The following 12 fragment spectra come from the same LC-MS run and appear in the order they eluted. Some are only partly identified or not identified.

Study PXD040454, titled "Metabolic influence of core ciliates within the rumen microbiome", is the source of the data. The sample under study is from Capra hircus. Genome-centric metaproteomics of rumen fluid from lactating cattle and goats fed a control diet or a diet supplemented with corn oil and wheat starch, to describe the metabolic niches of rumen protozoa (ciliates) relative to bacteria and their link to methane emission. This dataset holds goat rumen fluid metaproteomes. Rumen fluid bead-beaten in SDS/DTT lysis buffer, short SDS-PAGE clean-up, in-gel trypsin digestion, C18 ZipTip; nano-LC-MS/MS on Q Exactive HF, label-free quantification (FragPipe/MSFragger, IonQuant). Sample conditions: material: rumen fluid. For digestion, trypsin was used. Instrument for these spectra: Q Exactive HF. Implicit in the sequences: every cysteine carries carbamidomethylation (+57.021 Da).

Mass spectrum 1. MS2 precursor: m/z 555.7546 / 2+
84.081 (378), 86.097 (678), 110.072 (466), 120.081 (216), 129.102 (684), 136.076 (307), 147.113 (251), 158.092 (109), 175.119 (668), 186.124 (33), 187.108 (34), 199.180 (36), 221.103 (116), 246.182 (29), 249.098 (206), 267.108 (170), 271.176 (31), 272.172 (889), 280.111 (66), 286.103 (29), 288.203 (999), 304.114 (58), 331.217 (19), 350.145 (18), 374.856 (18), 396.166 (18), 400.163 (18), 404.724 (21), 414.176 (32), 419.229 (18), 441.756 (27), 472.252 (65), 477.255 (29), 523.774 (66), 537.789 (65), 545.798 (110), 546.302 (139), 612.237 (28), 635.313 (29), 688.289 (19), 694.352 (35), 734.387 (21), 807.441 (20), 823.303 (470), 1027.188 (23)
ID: no confident match

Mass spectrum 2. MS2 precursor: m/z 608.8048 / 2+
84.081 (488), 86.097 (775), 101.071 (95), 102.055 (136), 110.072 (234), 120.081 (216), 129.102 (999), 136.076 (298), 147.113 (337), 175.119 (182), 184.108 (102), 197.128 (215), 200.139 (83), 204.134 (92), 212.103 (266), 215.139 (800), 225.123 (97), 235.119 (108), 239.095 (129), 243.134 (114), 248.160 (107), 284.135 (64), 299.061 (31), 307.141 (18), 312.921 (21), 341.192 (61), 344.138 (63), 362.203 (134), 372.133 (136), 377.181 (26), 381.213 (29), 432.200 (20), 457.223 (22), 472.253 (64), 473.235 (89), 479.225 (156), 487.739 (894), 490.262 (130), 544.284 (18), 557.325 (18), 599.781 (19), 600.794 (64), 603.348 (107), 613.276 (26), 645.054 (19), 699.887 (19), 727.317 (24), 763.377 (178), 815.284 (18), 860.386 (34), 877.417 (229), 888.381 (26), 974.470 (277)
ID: ELPNCIQNTK
Confidence: 0.99
Monoisotopic mass: 1215.5918 Da
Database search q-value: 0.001
Protein match: Protein S100 (S100A12, A0A452EDZ4)
Position in protein: 40-49
Order taken from the database: none
Fragment matches:
84.081 488 immonium K-NH3
86.097 775 immonium L/I
101.071 95 immonium Q
102.055 136 a1
110.072 234 n/a
120.081 216 n/a
129.102 999 y1-H2O
136.076 298 n/a
147.113 337 y1
175.119 182 n/a
184.108 102 int PN-CO
197.128 215 n/a
200.139 83 n/a
204.134 92 n/a
212.103 266 int PN
215.139 800 a2
225.123 97 b2-H2O
235.119 108 n/a
239.095 129 n/a
243.134 114 b2
248.160 107 y2
284.135 64 n/a
299.061 31 n/a
307.141 18 n/a
312.921 21 n/a
341.192 61 n/a
344.138 63 n/a
362.203 134 y3
372.133 136 int PNC
377.181 26 n/a
381.213 29 n/a
432.200 20 n/a
457.223 22 n/a
472.253 64 y4-H2O
473.235 89 y4-NH3
479.225 156 y8-NH3 2+
487.739 894 y8 2+
490.262 130 y4
544.284 18 y9 2+
557.325 18 n/a
599.781 19 n/a
600.794 64 n/a
603.348 107 y5
613.276 26 int PNCIQ
645.054 19 n/a
699.887 19 n/a
727.317 24 int PNCIQN
763.377 178 y6
815.284 18 n/a
860.386 34 y7-NH3
877.417 229 y7
888.381 26 n/a
974.470 277 y8

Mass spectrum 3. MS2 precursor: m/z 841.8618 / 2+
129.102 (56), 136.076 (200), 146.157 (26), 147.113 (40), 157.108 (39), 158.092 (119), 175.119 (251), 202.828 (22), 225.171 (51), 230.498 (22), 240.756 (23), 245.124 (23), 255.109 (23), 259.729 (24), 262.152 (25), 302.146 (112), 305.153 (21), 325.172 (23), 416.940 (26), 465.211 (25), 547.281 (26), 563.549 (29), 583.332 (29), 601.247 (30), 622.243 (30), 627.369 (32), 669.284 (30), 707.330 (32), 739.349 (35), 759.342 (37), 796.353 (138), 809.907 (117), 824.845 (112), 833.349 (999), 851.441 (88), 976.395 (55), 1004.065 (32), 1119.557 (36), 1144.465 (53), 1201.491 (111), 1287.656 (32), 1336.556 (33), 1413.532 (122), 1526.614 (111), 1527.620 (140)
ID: RLGCGYGCGYGYGSR
Confidence: 0.95
Monoisotopic mass: 1681.7089 Da
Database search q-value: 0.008
Order taken from the database: G3-Y6, G7-C8, G9-Y10, Y12-G13
Fragment matches:
129.102 56 n/a
136.076 200 immonium Y
146.157 26 n/a
147.113 40 n/a
157.108 39 y1-H2O
158.092 119 y1-NH3
175.119 251 y1
202.828 22 n/a
225.171 51 n/a
230.498 22 n/a
240.756 23 n/a
245.124 23 y2-NH3
255.109 23 n/a
259.729 24 n/a
262.152 25 y2
302.146 112 y3-NH3
305.153 21 n/a
325.172 23 n/a
416.940 26 n/a
465.211 25 y4-NH3
547.281 26 n/a
563.549 29 n/a
583.332 29 n/a
601.247 30 b11 2+
622.243 30 n/a
627.369 32 n/a
669.284 30 n/a
707.330 32 b6
739.349 35 n/a
759.342 37 y7
796.353 138 n/a
809.907 117 n/a
824.845 112 n/a
833.349 999 precursor-NH3 2+
851.441 88 n/a
976.395 55 y9
1004.065 32 n/a
1119.557 36 n/a
1144.465 53 b10
1201.491 111 b11
1287.656 32 n/a
1336.556 33 n/a
1413.532 122 y13
1526.614 111 y14
1527.620 140 y14 iso1

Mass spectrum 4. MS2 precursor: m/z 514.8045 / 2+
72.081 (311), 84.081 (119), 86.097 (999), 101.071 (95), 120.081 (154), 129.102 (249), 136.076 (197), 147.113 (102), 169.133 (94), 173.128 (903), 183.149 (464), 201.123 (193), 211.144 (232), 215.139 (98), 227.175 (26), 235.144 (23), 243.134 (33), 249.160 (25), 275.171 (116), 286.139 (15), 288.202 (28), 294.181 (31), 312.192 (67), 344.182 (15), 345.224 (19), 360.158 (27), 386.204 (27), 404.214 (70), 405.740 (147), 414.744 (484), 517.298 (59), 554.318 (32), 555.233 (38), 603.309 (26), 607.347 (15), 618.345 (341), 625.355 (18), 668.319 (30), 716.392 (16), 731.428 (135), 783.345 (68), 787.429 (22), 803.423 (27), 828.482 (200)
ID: unidentified

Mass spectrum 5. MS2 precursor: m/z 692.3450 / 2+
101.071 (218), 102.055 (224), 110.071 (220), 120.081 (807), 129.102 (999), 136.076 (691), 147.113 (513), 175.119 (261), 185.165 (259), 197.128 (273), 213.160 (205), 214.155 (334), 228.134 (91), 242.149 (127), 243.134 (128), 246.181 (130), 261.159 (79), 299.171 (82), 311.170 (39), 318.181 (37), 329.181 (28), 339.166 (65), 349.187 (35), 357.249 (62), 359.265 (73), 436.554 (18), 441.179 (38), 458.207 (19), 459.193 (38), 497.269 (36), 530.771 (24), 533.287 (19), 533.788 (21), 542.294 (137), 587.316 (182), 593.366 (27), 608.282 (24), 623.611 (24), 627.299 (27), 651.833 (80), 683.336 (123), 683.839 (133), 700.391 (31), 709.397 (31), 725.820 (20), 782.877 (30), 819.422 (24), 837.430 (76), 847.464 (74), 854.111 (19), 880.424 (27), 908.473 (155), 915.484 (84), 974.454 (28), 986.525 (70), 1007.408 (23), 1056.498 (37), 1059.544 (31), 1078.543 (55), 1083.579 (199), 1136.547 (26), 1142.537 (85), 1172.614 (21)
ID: QLSM[Oxidation]AEDSFLVK
Confidence: 0.98
Monoisotopic mass: 1382.6752 Da
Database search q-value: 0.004
Order taken from the database: Q1-L2, E6-D7, S8-F9
Fragment matches:
101.071 218 a1
102.055 224 immonium E
110.071 220 n/a
120.081 807 immonium F
129.102 999 y1-H2O
136.076 691 n/a
147.113 513 y1
175.119 261 n/a
185.165 259 n/a
197.128 273 n/a
213.160 205 n/a
214.155 334 a2
228.134 91 n/a
242.149 127 b2
243.134 128 n/a
246.181 130 y2
261.159 79 n/a
299.171 82 n/a
311.170 39 b3-H2O
318.181 37 n/a
329.181 28 b3
339.166 65 n/a
349.187 35 n/a
357.249 62 n/a
359.265 73 y3
436.554 18 n/a
441.179 38 n/a
458.207 19 b4-H2O
459.193 38 b4-NH3
497.269 36 n/a
530.771 24 n/a
533.287 19 n/a
533.788 21 n/a
542.294 137 n/a
587.316 182 n/a
593.366 27 y5
608.282 24 n/a
623.611 24 n/a
627.299 27 n/a
651.833 80 n/a
683.336 123 precursor-H2O 2+
683.839 133 precursor-H2O 2+ iso1
700.391 31 n/a
709.397 31 n/a
725.820 20 n/a
782.877 30 n/a
819.422 24 y7-H2O
837.430 76 y7
847.464 74 n/a
854.111 19 n/a
880.424 27 n/a
908.473 155 y8
915.484 84 n/a
974.454 28 n/a
986.525 70 n/a
1007.408 23 b9-H2O
1056.498 37 n/a
1059.544 31 n/a
1078.543 55 y10-CH4SO
1083.579 199 n/a
1136.547 26 n/a
1142.537 85 y10
1172.614 21 n/a

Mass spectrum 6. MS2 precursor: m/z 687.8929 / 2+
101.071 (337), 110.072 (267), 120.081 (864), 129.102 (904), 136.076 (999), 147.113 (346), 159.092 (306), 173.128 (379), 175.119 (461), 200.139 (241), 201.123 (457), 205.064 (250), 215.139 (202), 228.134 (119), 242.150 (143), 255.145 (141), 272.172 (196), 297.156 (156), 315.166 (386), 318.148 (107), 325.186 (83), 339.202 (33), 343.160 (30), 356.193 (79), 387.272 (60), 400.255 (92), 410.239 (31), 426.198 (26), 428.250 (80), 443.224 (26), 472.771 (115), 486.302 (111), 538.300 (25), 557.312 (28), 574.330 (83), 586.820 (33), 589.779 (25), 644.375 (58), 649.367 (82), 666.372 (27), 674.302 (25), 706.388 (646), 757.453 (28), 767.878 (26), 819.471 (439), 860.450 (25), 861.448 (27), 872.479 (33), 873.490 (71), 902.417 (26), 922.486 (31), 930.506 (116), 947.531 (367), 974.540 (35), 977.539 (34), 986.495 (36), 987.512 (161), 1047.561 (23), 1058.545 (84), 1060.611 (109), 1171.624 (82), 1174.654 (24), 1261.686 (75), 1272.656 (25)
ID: none found

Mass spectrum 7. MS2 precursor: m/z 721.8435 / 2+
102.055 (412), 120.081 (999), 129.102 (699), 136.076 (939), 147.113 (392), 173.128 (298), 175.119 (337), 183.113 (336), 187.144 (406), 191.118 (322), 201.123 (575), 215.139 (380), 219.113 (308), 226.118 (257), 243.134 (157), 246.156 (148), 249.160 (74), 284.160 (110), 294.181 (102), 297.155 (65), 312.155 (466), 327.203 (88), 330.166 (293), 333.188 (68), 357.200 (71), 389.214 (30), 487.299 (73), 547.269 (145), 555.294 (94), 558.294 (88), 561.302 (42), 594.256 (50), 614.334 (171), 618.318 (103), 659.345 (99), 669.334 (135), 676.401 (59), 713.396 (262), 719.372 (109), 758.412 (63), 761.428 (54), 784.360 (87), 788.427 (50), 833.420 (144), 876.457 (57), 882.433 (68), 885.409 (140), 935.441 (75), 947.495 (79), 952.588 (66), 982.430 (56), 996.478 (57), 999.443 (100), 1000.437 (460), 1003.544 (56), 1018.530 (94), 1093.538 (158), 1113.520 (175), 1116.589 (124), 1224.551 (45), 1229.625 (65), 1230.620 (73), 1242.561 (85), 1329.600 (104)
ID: SLELDTDSFPYR
Confidence: 0.98
Monoisotopic mass: 1441.6725 Da
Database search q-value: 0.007
Order taken from the database: S1-L2, S8-Y11
Fragment matches:
102.055 412 immonium E
120.081 999 immonium F
129.102 699 n/a
136.076 939 immonium Y
147.113 392 n/a
173.128 298 a2
175.119 337 y1
183.113 336 b2-H2O
187.144 406 n/a
191.118 322 n/a
201.123 575 b2
215.139 380 int LE-CO
219.113 308 n/a
226.118 257 n/a
243.134 157 int LE
246.156 148 n/a
249.160 74 n/a
284.160 110 n/a
294.181 102 n/a
297.155 65 n/a
312.155 466 b3-H2O
327.203 88 n/a
330.166 293 b3
333.188 68 n/a
357.200 71 n/a
389.214 30 n/a
487.299 73 n/a
547.269 145 n/a
555.294 94 n/a
558.294 88 n/a
561.302 42 n/a
594.256 50 n/a
614.334 171 n/a
618.318 103 n/a
659.345 99 n/a
669.334 135 y5
676.401 59 n/a
713.396 262 n/a
719.372 109 n/a
758.412 63 n/a
761.428 54 n/a
784.360 87 y6
788.427 50 n/a
833.420 144 n/a
876.457 57 n/a
882.433 68 n/a
885.409 140 y7
935.441 75 n/a
947.495 79 n/a
952.588 66 n/a
982.430 56 y8-H2O
996.478 57 n/a
999.443 100 n/a
1000.437 460 y8
1003.544 56 n/a
1018.530 94 n/a
1093.538 158 n/a
1113.520 175 y9
1116.589 124 n/a
1224.551 45 y10-H2O
1229.625 65 n/a
1230.620 73 n/a
1242.561 85 y10
1329.600 104 n/a

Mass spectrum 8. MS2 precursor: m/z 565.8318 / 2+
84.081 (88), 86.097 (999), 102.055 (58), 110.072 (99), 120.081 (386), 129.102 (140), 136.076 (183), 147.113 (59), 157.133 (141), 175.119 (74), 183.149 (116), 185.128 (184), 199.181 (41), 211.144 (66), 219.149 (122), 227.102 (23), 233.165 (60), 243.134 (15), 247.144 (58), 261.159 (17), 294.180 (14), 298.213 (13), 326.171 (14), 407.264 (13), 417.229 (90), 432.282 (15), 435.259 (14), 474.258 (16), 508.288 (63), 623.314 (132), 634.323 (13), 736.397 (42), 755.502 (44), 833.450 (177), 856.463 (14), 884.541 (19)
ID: no peptide assigned

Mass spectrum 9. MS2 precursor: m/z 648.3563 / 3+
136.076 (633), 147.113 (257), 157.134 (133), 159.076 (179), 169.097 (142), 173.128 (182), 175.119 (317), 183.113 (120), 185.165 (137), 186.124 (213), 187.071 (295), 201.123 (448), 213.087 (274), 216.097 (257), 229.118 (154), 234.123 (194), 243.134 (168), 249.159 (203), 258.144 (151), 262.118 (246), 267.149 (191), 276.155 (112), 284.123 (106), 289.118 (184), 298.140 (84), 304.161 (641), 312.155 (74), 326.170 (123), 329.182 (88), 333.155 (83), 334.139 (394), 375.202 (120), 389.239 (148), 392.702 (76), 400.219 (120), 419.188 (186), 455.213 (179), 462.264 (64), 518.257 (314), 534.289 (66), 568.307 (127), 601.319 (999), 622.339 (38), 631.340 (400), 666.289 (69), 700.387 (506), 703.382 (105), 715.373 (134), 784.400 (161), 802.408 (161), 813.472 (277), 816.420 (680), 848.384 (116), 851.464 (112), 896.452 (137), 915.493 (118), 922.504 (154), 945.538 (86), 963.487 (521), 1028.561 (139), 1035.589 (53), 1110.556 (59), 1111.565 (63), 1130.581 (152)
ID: unassigned
Several fragments fit a peptide of similar m/z: DAFFNAIVDER, 2+, precursor 648.81. Ions: y1 175.12, b2 187.07, y2 304.16, b3 334.14, y3 419.19, y4 518.26, y5 631.34, b6 666.29, y7 816.42, y8 963.49, y9 1110.56

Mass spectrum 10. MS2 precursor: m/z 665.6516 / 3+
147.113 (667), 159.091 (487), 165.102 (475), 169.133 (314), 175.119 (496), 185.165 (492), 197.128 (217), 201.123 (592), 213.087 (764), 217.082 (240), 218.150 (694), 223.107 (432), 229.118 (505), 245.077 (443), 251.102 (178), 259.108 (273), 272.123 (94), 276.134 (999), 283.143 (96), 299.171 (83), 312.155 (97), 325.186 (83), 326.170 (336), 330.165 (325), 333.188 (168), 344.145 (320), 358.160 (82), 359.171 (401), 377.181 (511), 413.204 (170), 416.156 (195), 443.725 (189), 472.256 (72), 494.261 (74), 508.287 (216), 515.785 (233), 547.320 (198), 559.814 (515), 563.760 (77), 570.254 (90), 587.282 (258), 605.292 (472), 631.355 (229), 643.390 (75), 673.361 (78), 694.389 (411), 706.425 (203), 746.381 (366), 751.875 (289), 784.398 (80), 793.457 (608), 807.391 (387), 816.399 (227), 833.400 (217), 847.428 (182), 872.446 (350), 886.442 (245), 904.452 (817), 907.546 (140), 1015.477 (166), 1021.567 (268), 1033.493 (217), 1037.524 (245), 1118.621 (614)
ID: FQTIDLDEEGTDNWLAK
Confidence: 0.99
Monoisotopic mass: 1993.9269 Da
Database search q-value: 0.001
Protein match: Desmoglein 4 (DSG4, A0A452G0D9)
Position in protein: 290-306
Order taken from the database: F1-Q2, I4-D5, L6-D7, N13-L15
Fragment matches:
147.113 667 y1
159.091 487 immonium W
165.102 475 n/a
169.133 314 n/a
175.119 496 n/a
185.165 492 n/a
197.128 217 n/a
201.123 592 y2-NH3
213.087 764 n/a
217.082 240 int TD
218.150 694 y2
223.107 432 n/a
229.118 505 int ID
245.077 443 int DE
251.102 178 n/a
259.108 273 b2-NH3
272.123 94 n/a
276.134 999 b2
283.143 96 n/a
299.171 83 n/a
312.155 97 int TID-H2O
325.186 83 n/a
326.170 336 n/a
330.165 325 int TID
333.188 168 n/a
344.145 320 int DLD
358.160 82 int LDE
359.171 401 b3-H2O
377.181 511 b3
413.204 170 n/a
416.156 195 int DNW
443.725 189 y8-H2O 2+
472.256 72 b4-H2O
494.261 74 n/a
508.287 216 n/a
515.785 233 n/a
547.320 198 n/a
559.814 515 n/a
563.760 77 n/a
570.254 90 n/a
587.282 258 b5-H2O
605.292 472 b5
631.355 229 y5
643.390 75 n/a
673.361 78 n/a
694.389 411 n/a
706.425 203 n/a
746.381 366 y6
751.875 289 n/a
784.398 80 n/a
793.457 608 n/a
807.391 387 n/a
816.399 227 n/a
833.400 217 b7
847.428 182 y7
872.446 350 n/a
886.442 245 y8-H2O
904.452 817 y8
907.546 140 n/a
1015.477 166 y9-H2O
1021.567 268 n/a
1033.493 217 y9
1037.524 245 n/a
1118.621 614 n/a

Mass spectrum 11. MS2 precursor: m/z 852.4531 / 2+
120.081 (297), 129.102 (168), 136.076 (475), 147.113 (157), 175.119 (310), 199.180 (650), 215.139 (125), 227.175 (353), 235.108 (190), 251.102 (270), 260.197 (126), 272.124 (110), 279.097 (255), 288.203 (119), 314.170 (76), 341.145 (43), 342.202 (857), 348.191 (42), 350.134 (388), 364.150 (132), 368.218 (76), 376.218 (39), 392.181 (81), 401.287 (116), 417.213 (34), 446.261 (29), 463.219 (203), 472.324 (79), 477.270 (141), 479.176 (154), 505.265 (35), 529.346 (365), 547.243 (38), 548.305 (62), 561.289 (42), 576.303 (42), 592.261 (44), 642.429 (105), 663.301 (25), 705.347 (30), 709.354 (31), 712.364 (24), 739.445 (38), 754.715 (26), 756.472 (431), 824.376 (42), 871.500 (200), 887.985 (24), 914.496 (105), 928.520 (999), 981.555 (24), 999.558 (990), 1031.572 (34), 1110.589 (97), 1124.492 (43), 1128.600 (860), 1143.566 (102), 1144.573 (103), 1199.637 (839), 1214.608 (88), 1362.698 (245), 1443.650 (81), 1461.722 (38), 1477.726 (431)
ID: none found

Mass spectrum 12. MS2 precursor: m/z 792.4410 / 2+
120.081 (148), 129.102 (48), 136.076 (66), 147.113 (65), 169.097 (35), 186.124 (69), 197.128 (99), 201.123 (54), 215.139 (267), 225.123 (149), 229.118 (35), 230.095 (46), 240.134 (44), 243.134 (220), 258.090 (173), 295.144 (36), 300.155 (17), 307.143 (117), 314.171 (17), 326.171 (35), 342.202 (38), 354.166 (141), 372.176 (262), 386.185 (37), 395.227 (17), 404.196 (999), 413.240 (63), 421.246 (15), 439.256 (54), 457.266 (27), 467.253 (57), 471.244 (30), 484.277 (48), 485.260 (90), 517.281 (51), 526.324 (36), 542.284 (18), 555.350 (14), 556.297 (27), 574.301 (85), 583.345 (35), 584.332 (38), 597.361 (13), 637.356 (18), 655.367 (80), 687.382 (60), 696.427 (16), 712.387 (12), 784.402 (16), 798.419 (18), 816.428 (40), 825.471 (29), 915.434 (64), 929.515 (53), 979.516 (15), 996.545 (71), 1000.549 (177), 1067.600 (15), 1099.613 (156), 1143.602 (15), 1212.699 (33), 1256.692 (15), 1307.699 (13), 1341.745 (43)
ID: no reliable match